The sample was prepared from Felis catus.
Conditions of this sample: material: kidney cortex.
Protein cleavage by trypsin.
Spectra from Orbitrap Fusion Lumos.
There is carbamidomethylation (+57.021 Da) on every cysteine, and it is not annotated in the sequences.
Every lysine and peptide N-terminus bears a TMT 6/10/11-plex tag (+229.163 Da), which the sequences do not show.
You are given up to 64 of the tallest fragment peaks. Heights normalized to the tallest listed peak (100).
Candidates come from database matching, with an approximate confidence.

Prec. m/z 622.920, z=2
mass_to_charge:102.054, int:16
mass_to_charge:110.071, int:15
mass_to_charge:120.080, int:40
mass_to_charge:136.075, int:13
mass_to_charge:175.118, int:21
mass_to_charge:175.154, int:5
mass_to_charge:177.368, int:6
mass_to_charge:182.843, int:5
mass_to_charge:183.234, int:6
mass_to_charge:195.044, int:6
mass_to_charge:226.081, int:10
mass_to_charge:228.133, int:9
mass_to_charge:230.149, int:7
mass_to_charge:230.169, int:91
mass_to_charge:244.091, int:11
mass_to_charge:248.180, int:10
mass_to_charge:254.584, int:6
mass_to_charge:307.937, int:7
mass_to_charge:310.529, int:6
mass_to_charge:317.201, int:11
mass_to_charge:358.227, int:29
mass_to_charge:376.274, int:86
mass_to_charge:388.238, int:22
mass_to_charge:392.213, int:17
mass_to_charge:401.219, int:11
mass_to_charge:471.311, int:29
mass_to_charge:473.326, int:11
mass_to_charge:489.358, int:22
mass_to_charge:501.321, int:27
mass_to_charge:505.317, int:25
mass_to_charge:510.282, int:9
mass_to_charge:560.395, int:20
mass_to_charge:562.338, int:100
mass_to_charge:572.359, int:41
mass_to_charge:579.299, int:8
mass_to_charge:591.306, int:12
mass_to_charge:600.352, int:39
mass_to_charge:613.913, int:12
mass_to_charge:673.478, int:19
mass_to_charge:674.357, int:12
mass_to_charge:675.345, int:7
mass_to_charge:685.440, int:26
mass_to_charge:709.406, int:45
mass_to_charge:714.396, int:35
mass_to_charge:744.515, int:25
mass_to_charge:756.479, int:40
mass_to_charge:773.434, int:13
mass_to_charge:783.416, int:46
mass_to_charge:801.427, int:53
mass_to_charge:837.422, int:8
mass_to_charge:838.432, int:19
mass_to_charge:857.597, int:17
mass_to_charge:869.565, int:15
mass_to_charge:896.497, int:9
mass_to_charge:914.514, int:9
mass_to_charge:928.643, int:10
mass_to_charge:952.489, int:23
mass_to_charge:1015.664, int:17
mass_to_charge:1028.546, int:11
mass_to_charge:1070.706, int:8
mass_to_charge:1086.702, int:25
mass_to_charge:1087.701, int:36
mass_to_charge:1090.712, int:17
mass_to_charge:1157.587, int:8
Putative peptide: SALALAIK
Confidence: near certain
Modified residues: only the fixed ones
Chemical formula: C52[13C]8H107N11[15N]2O14
Calculated mass: 1243.8270 Da
Backbone bonds with an ion: 7 of 7
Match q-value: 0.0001
Species: Felis catus
Neutral mass: 1243.825 Da
Residues the ladder does not order: none
Fragment ions:
mass_to_charge:102.054, int:16, assignment:unknown
mass_to_charge:110.071, int:15, assignment:unknown
mass_to_charge:120.080, int:40, assignment:unknown
mass_to_charge:136.075, int:13, assignment:unknown
mass_to_charge:175.118, int:21, assignment:unknown
mass_to_charge:175.154, int:5, assignment:unknown
mass_to_charge:177.368, int:6, assignment:unknown
mass_to_charge:182.843, int:5, assignment:unknown
mass_to_charge:183.234, int:6, assignment:unknown
mass_to_charge:195.044, int:6, assignment:unknown
mass_to_charge:226.081, int:10, assignment:unknown
mass_to_charge:228.133, int:9, assignment:unknown
mass_to_charge:230.149, int:7, assignment:unknown
mass_to_charge:230.169, int:91, assignment:cleaved tag
mass_to_charge:244.091, int:11, assignment:unknown
mass_to_charge:248.180, int:10, assignment:unknown
mass_to_charge:254.584, int:6, assignment:unknown
mass_to_charge:307.937, int:7, assignment:unknown
mass_to_charge:310.529, int:6, assignment:unknown
mass_to_charge:317.201, int:11, assignment:b1
mass_to_charge:358.227, int:29, assignment:unknown
mass_to_charge:376.274, int:86, assignment:y1
mass_to_charge:388.238, int:22, assignment:b2
mass_to_charge:392.213, int:17, assignment:unknown
mass_to_charge:401.219, int:11, assignment:unknown
mass_to_charge:471.311, int:29, assignment:unknown
mass_to_charge:473.326, int:11, assignment:a3
mass_to_charge:489.358, int:22, assignment:y2
mass_to_charge:501.321, int:27, assignment:b3
mass_to_charge:505.317, int:25, assignment:unknown
mass_to_charge:510.282, int:9, assignment:unknown
mass_to_charge:560.395, int:20, assignment:y3
mass_to_charge:562.338, int:100, assignment:unknown
mass_to_charge:572.359, int:41, assignment:b4
mass_to_charge:579.299, int:8, assignment:unknown
mass_to_charge:591.306, int:12, assignment:unknown
mass_to_charge:600.352, int:39, assignment:unknown
mass_to_charge:613.913, int:12, assignment:p-H2O 2+
mass_to_charge:673.478, int:19, assignment:y4
mass_to_charge:674.357, int:12, assignment:unknown
mass_to_charge:675.345, int:7, assignment:unknown
mass_to_charge:685.440, int:26, assignment:b5
mass_to_charge:709.406, int:45, assignment:unknown
mass_to_charge:714.396, int:35, assignment:unknown
mass_to_charge:744.515, int:25, assignment:y5
mass_to_charge:756.479, int:40, assignment:b6
mass_to_charge:773.434, int:13, assignment:unknown
mass_to_charge:783.416, int:46, assignment:unknown
mass_to_charge:801.427, int:53, assignment:unknown
mass_to_charge:837.422, int:8, assignment:unknown
mass_to_charge:838.432, int:19, assignment:unknown
mass_to_charge:857.597, int:17, assignment:y6
mass_to_charge:869.565, int:15, assignment:b7
mass_to_charge:896.497, int:9, assignment:unknown
mass_to_charge:914.514, int:9, assignment:unknown
mass_to_charge:928.643, int:10, assignment:y7
mass_to_charge:952.489, int:23, assignment:unknown
mass_to_charge:1015.664, int:17, assignment:unknown
mass_to_charge:1028.546, int:11, assignment:unknown
mass_to_charge:1070.706, int:8, assignment:unknown
mass_to_charge:1086.702, int:25, assignment:unknown
mass_to_charge:1087.701, int:36, assignment:unknown
mass_to_charge:1090.712, int:17, assignment:unknown
mass_to_charge:1157.587, int:8, assignment:unknown